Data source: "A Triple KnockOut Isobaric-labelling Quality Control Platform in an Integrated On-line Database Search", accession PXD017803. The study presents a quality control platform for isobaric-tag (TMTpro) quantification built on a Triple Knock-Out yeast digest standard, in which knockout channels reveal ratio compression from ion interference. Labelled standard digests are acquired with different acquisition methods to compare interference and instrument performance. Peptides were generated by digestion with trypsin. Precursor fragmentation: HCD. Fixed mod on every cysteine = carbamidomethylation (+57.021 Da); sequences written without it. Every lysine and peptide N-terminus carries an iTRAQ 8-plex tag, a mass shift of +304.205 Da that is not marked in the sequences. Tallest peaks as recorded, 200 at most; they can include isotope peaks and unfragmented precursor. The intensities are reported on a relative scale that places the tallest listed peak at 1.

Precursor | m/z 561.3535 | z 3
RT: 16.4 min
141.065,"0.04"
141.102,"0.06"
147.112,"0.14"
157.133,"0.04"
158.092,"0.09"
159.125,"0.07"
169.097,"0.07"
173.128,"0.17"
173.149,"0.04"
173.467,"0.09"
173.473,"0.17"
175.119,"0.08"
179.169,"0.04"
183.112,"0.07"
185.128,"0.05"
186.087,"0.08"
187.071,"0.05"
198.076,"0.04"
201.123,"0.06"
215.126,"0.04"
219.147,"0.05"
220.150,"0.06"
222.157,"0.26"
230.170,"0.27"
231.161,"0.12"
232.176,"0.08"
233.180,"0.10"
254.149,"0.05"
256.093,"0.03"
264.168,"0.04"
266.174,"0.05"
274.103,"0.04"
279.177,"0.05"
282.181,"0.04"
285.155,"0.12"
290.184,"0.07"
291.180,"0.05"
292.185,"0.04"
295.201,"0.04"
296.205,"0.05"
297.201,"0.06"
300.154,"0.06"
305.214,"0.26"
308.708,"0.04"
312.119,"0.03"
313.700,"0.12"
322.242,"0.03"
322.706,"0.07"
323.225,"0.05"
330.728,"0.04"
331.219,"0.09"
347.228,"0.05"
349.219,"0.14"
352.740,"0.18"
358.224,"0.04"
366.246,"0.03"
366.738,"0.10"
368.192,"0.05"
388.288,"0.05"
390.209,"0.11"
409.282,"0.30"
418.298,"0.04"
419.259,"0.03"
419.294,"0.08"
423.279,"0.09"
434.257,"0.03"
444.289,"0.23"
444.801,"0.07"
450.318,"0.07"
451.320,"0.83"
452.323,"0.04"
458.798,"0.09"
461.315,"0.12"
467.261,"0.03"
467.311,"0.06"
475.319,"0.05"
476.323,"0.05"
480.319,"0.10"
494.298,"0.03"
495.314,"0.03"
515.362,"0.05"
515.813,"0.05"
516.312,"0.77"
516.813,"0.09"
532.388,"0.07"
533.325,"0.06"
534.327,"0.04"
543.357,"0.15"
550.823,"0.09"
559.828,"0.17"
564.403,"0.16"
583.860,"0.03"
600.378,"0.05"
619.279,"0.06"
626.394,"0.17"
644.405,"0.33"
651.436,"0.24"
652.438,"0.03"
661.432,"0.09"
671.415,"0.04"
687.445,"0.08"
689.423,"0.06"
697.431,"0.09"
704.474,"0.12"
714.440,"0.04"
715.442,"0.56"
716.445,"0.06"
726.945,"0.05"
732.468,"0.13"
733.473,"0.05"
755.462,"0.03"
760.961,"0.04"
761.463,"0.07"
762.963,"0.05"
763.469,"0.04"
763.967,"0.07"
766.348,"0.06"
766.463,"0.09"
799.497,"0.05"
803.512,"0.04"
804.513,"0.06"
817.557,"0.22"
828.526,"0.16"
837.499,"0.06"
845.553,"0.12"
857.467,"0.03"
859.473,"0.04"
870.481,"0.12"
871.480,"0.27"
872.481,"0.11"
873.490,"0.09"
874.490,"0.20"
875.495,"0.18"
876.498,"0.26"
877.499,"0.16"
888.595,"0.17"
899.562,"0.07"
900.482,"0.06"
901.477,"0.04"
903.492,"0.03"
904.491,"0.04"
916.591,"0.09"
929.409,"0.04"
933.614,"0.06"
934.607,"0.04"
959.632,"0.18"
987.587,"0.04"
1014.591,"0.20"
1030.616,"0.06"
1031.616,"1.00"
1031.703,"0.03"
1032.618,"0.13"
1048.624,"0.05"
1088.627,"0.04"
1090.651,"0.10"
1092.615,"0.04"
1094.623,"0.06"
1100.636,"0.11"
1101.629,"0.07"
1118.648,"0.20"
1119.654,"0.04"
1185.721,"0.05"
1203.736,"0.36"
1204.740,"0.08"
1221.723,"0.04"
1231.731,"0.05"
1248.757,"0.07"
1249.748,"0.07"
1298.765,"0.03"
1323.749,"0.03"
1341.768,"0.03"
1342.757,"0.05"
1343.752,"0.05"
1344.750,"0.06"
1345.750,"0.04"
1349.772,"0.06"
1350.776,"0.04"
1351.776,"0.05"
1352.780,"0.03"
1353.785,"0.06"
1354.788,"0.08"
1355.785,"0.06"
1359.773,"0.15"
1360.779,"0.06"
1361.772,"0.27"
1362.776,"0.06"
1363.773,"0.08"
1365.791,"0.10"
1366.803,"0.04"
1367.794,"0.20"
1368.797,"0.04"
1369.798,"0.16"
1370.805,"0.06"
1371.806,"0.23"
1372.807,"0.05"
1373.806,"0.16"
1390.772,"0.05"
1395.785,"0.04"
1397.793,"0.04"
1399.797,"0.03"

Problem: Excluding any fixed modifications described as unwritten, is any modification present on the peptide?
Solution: Nope.

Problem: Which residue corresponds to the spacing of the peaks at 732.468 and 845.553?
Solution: The gap amounts to 113.085; the matching residue is leucine or isoleucine (L/I) at residue mass 113.084.

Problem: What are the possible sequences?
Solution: RVTALADSLK
Est. probability: 99%
Not ruled out: none found

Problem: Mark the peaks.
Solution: 1031.616 [b(7)]; 451.320 [y(1)]; 516.312 [b(7)^2]; 715.442 [b(4)-NH3]; 1203.736 [y(9)-H2O]; 644.405 [b(3)-NH3]; 305.214 [whole tag]; 651.436 [y(3)]; 817.557 [a(5)]; 1118.648 [b(8)]; 1014.591 [b(7)-NH3]; 173.128 [int. VT-CO]; 888.595 [a(6)]; 564.403 [y(2)]; 828.526 [b(5)-NH3]; 543.357 [b(2)-NH3]; 732.468 [b(4)]; 1032.618 [b(7) isotope]; 704.474 [a(4)]; 461.315 [b(1)]; 845.553 [b(5)]; 231.161 [b(1)^2]; 1100.636 [b(8)-H2O]; 366.738 [b(4)^2]; 1090.651 [a(8)]; 331.219 [b(3)^2]; 766.463 [y(4)]; 916.591 [b(6)]; 423.279 [b(5)^2]; 661.432 [b(3)]; 550.823 [b(8)-H2O^2]; 458.798 [b(6)^2]; 516.813 [b(7)^2 isotope]; 1204.740 [y(9)-H2O isotope]; 1101.629 [b(8)-H2O isotope]; 183.112 [int. VT-H2O]; 322.706 [b(3)-NH3^2]; 532.388 [a(2)]; 899.562 [b(6)-NH3]; 837.499 [y(5)]; 201.123 [int. VT]; 716.445 [b(4)-NH3 isotope]; 300.154 [int. LAD]; 1231.731 [b(9)]; 733.473 [b(4) isotope]; 185.128 [int. AL]; 187.071 [int. AD]; 1119.654 [b(8) isotope]; 452.323 [y(1) isotope]; 274.103 [int. ADS]; 157.133 [int. AL-CO]; 358.224 [b(4)-NH3^2]; 256.093 [int. ADS-H2O]; 652.438 [y(3) isotope]

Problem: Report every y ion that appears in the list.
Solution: y1, y2, y3, y4 and y5.